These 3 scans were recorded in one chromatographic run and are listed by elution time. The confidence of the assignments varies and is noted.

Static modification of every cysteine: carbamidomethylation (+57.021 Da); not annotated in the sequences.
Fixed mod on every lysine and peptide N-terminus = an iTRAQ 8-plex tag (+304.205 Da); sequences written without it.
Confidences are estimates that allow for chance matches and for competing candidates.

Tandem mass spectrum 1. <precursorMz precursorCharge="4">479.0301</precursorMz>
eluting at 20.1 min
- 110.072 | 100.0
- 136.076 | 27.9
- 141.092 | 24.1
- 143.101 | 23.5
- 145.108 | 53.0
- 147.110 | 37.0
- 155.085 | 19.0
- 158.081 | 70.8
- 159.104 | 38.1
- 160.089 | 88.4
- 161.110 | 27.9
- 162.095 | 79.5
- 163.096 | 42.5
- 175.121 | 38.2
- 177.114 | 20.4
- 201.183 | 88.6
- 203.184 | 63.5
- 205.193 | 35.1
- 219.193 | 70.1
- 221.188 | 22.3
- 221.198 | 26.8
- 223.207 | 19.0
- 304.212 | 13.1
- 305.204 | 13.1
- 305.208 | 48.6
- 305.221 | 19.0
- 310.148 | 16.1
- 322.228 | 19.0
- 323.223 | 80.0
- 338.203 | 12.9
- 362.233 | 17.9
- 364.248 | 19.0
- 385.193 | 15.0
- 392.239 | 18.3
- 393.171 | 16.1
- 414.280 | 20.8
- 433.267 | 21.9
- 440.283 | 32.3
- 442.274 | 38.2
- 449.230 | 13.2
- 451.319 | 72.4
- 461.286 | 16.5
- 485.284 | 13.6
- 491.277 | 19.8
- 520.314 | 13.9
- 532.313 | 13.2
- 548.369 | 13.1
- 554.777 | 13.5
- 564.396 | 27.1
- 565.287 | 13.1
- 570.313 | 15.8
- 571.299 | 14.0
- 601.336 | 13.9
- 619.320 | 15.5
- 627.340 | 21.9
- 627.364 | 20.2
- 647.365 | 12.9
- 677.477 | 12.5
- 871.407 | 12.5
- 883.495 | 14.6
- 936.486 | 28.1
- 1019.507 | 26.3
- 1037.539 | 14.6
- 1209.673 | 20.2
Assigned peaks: no ion series assigned
Proposed peptides: unknown

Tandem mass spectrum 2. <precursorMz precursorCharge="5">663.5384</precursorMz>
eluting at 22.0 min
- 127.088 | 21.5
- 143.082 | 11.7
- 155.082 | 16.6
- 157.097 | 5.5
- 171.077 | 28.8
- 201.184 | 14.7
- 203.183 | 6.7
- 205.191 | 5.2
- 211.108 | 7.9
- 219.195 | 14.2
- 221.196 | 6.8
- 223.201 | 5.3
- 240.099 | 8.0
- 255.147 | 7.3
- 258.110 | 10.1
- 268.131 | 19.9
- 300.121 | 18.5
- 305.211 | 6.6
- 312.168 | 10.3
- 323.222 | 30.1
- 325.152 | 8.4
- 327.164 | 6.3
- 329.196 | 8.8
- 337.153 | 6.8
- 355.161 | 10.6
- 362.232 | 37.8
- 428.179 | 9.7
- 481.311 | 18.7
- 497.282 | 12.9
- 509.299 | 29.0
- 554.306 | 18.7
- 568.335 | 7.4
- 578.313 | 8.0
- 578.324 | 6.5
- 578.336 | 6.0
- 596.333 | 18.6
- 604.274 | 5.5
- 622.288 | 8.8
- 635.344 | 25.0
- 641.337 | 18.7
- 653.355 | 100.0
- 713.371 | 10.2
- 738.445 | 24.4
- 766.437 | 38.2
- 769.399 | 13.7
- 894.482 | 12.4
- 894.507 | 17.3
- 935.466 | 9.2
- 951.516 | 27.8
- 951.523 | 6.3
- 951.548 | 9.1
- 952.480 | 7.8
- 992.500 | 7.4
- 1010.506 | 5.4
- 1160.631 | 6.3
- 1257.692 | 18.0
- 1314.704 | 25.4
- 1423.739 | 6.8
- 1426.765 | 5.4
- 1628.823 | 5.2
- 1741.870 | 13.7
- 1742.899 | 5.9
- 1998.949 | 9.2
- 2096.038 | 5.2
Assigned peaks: no ion series assigned
Proposed peptides: no confident match

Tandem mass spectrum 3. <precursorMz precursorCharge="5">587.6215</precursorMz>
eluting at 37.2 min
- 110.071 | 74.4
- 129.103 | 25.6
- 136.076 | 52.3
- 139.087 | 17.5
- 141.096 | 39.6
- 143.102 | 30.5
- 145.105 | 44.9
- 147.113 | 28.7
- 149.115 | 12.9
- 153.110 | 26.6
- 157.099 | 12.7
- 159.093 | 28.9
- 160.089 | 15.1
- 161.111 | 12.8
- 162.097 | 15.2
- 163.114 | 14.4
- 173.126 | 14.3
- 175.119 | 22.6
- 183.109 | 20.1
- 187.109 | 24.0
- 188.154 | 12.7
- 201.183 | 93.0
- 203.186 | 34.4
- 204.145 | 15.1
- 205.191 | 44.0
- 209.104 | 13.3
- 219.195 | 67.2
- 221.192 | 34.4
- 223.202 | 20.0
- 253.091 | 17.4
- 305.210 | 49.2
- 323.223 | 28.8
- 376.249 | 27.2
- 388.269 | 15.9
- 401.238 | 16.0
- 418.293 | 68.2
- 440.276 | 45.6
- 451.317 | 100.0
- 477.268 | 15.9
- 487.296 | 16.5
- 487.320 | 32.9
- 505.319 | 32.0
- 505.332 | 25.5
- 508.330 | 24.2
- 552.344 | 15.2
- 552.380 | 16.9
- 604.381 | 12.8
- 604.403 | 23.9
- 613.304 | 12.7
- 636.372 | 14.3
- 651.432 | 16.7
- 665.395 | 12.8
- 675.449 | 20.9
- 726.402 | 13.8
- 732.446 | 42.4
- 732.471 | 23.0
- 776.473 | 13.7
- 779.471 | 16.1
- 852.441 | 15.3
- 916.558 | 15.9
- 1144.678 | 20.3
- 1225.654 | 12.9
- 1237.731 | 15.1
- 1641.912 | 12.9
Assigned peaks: no ion series assigned
Proposed peptides: unknown

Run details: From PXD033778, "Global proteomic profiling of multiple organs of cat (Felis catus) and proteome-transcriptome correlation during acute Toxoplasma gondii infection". Sample species: Felis catus. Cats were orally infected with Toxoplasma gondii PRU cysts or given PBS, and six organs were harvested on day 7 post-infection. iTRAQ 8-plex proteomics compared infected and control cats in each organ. Conditions of this sample: time: 7 days post-infection. The proteins underwent trypsin digestion. The instrument used was TripleTOF 5600.